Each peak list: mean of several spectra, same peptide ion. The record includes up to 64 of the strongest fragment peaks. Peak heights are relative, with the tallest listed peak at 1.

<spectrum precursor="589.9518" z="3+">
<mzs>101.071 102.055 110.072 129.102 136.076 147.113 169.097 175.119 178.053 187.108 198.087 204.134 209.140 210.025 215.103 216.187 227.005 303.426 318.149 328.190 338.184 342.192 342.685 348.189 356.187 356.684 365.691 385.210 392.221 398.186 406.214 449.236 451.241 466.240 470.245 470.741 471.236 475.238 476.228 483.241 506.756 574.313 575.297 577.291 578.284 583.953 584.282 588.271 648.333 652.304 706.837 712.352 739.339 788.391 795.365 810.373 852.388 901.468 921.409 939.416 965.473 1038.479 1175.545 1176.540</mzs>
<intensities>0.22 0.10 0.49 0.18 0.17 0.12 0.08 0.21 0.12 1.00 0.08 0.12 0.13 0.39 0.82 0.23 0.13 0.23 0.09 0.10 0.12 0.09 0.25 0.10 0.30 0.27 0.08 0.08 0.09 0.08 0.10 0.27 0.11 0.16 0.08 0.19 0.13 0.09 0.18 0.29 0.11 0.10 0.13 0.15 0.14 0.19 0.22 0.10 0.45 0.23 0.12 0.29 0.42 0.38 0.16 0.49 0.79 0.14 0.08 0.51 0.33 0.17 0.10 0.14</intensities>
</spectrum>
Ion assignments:
y1+ +R: 175.119
y2+ +Y: 338.184
y3+ +Q: 466.240
y5+ +GE: 652.304
y6+ +S: 739.339
y7+ +A: 810.373
y8+ +E: 939.416
y9+ +V: 1038.479
y10+ +H: 1175.545
y10++: 588.271
b6++: 365.691
y5-NH3++: 318.149
y8-H2O+: 921.409
b4-H2O+: 476.228
b5-H2O+: 575.297
b6-H2O+: 712.352
b6-H2O++: 356.684
b7-H2O++: 406.214
b8-H2O++: 470.741
b8-NH3++: 471.236
b11-H2O++: 578.284
b13-H2O++: 706.837
a1+: 101.071
prec-H2O+++: 583.953
prec-NH3+++: 584.282
immonium E: 102.055
immonium H: 110.072
immonium Y: 136.076
y10+ M+1: 1176.540
First choice: QN(deam)LHVHVEASGEQYR
Certainty: secure, 99%
Calculated mass: 1766.8336 Da; Bonds covered: 9 of 14; Protein's organism: Escherichia coli; Order not fixed by the main ion series: Q1-V5, G11-E12

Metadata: Source species: Escherichia coli. Fragmentation method: HCD.